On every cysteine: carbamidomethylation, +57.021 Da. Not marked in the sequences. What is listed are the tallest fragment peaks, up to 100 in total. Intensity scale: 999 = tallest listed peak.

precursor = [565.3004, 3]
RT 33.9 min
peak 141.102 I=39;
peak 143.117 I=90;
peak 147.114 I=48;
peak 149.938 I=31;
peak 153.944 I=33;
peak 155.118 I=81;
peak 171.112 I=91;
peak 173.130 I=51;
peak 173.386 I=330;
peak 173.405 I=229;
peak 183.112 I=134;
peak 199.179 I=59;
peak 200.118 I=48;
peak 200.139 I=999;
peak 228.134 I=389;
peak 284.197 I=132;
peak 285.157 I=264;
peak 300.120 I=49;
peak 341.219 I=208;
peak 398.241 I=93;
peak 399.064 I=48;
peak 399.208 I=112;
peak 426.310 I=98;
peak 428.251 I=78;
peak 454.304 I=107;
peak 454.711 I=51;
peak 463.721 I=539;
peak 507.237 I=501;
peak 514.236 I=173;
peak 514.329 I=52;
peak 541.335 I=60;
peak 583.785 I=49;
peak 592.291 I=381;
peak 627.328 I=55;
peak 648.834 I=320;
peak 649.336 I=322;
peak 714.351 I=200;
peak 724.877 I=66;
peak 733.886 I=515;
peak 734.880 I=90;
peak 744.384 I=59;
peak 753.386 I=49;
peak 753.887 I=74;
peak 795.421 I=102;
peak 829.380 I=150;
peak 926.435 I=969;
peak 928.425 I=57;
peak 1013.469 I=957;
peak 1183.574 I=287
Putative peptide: NIGLLGISPDSIDSHR
Conf.: 99%
Other possibilities: -
PTMs: none | Molecular formula: C72H120N22O25 | Cleavages seen: 11 of 15 | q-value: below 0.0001 | Protein: thioredoxin-dependent peroxiredoxin (bcp2, A0A0D8FSH8) | Taxon: Ferrimicrobium acidiphilum | Order not shown by the fragments: N1-I2, G6-I7, S14-R16
Peak annotations:
399.208	y3
514.236	y4
627.328	y5
714.351	y6
829.380	y7
926.435	y8
463.721	y8(2+)
1013.469	y9
507.237	y9(2+)
1183.574	y11
592.291	y11(2+)
648.834	y12(2+)
733.886	y14(2+)
228.134	b2
285.157	b3
398.241	b4
724.877	y14-18(2+)
200.139	a2
143.117	int. IG-28
171.112	int. IG
284.197	int. IGL
300.120	int. SPD
341.219	int. GLLG
649.336	y12(2+) 13C

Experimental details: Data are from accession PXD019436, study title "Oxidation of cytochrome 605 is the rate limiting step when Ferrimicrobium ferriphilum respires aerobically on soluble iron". Material from Ferrimicrobium acidiphilum DSM 19497 was analysed. Digestion: trypsin. Instrument: Orbitrap Fusion; fragmentation: HCD.